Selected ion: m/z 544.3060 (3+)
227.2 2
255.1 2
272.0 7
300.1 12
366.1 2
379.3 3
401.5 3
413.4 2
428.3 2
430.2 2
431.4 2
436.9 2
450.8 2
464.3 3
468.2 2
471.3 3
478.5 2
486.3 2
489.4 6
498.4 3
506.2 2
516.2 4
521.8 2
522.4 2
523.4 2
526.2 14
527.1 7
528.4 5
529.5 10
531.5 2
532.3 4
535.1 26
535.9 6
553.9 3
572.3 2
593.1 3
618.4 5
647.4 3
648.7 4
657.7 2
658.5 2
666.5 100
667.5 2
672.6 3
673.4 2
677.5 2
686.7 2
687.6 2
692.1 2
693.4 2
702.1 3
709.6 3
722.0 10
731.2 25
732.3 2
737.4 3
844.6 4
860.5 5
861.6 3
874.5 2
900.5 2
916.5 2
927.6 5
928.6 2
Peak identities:
* 489.4 = y4
* 618.4 = y5 +E
* 927.6 = y8 +PVI
* 464.3 = y8 2+
* 528.4 = y9 2+ +K
* 666.5 = y11 2+ +FE
* 731.2 = y12 2+ +E
* 300.1 = b2 +[+57.0215]-LE
* 900.5 = b7
* 471.3 = y4-H2O
* 722.0 = y12-H2O 2+
* 928.6 = y8 13C
ID: [+57.0215]-LEFEKPVIELQTK (prob. 60%) or LE[+57.0215]FEKPVIELQTK (prob. 10%)

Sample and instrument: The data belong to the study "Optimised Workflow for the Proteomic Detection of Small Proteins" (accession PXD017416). Sample from Bacillus subtilis subsp. subtilis str. 168. Conditions of this sample: strain: 168 trp+; material: cells; extract: trypsin digest; method: LTQ Orbitrap Elite, CID. The proteins underwent trypsin digestion. Peptides were fragmented with CID. Fragment m/z values are accurate only to about 0.5.